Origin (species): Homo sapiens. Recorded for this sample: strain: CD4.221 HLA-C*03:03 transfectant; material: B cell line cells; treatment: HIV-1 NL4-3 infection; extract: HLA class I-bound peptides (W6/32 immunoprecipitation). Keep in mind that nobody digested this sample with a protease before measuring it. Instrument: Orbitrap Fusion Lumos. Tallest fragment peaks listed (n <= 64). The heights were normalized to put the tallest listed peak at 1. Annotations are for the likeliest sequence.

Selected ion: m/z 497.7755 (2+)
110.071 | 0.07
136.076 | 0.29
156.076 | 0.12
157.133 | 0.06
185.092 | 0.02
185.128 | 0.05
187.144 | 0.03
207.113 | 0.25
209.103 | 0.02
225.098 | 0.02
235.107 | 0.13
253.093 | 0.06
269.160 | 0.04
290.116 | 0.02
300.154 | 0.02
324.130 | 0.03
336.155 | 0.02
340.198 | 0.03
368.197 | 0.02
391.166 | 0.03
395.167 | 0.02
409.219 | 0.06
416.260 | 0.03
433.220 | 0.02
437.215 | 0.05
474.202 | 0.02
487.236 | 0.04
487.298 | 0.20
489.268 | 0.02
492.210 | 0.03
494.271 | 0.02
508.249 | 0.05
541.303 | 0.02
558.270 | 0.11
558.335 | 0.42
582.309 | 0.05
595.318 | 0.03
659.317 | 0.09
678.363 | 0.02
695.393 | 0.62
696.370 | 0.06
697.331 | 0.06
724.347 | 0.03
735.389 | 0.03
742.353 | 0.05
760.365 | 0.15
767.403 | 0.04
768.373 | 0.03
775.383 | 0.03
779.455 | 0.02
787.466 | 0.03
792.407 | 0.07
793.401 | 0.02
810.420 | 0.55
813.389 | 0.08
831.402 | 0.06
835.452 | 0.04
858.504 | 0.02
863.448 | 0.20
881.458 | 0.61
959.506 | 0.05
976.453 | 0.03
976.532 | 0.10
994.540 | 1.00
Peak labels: 416.260 [y(3) +RQL] | 487.298 [y(4) +A] | 558.335 [y(5) +A] | 695.393 [y(6) +H] | 810.420 [y(7) +D] | 881.458 [y(8) +A] | 185.128 [b(2) +LA] | 300.154 [b(3) +D] | 437.215 [b(4) +H] | 508.249 [b(5) +A] | 735.389 [b(7) +AR] | 368.197 [b(7)++] | 863.448 [b(8) +Q] | 541.303 [y(5)-NH3] | 678.363 [y(6)-NH3] | 792.407 [y(7)-H2O] | 793.401 [y(7)-NH3] | 157.133 [a(2)] | 409.219 [a(4)] | 835.452 [a(8)] | 994.540 [parent] | 209.103 [HA internal] | 225.098 [DH-CO internal] | 253.093 [DH internal] | 324.130 [ADH internal] | 395.167 [ADHA internal] | 110.071 [H immonium]
Sequences that fit:
1. LADHAARQL - secure, 99%
PTMs: none; Molecular formula: C42H71N15O13; Bond coverage: 8 of 8; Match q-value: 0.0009; Protein match: Exportin-1 (XPO1, O14980); Position in protein: 8-16; Taxon: Homo sapiens; Neutral mass: 993.536 Da; Order taken from the database: none